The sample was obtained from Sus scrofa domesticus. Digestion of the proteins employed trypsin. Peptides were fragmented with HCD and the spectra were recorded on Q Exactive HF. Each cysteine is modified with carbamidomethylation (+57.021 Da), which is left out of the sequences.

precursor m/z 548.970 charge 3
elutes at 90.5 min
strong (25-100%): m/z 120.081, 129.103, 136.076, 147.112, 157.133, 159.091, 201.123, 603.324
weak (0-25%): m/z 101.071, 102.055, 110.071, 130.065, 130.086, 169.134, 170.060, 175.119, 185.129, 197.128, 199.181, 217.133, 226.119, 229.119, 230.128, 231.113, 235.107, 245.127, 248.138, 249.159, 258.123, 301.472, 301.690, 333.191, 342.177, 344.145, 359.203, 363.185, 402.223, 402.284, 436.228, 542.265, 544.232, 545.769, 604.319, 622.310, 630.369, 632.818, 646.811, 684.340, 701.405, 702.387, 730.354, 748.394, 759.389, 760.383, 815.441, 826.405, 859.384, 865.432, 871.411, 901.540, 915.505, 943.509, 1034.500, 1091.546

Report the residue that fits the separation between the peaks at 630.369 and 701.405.
Difference 71.036, in line with alanine (A) (residue mass 71.037).

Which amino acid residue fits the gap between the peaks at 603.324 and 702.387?
A residue mass of 99.068, that of valine (V), matches the observed gap of 99.063.

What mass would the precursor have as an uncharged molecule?
Evaluating 3 × (m/z − 1.00728) gives 1643.888 Da.

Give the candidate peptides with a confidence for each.
VRNFLANQVPFPSR, secure

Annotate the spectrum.
y5: 603.324
b2-NH3^2+: 120.081
y3: 359.203
b6: 701.405
y1: 175.119
b8: 943.509
y3-NH3: 342.177
b5: 630.369
b7: 815.441
y2-NH3: 245.127
Imm-Q: 101.071
y6: 702.387

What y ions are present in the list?
y1, y3, y5 and y6.

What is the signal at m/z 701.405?
The peak at m/z 701.405 is b6: the first 6 residues (VRNFLA), charge 1+.

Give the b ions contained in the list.
b5, b6, b7 and b8.